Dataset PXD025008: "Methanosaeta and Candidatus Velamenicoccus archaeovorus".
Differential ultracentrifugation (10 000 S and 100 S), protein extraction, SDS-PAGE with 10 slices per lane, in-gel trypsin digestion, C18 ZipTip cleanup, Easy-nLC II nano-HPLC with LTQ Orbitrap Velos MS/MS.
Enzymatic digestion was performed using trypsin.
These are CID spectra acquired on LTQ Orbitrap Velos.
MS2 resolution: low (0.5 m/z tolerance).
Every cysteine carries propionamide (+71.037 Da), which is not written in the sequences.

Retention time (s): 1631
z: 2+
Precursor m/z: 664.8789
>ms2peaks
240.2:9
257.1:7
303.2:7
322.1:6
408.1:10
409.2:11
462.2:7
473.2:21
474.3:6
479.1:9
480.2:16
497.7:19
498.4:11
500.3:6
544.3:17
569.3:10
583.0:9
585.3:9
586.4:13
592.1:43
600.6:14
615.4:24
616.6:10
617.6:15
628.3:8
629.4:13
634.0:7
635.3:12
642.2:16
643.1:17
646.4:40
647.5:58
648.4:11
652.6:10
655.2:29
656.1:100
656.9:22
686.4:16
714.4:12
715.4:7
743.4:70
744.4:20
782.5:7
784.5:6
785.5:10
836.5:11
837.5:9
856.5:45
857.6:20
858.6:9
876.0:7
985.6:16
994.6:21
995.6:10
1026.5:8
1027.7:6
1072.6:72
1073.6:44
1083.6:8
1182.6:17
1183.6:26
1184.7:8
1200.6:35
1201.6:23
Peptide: KQSELGAAAGLGVK
Match confidence: 99%
Modified residues: none | Molecular formula: C57H101N17O19 | Error: -2.0 ppm | Share of listed intensity explained: 60% | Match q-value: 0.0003 | Precursor neutral mass: 1327.743 Da
Peak assignments: prec-18^2 (656.1), y(12) (1072.6), y(9) (743.4), y(10) (856.5), y(12) isotope (1073.6), b(13)^2 or y(13)-18^2 (592.1), y(13) (1200.6), y(13)-17 (1183.6), y(7) (615.4), y(13) isotope (1201.6), b(4) or y(5) (473.2), y(9) isotope (744.4), y(10) isotope (857.6), b(13) (1182.6), y(6) (544.3), y(11) (985.6), y(8) (686.4), b(5) (586.4), b(7) (714.4), b(5)-17 (569.3), b(8) (785.5), b(2)-17 (240.2), b(11) (1026.5), b(12) (1083.6), y(13)-17 isotope (1184.7), y(3) (303.2), b(7) isotope (715.4), b(2) (257.1), b(11) isotope (1027.7)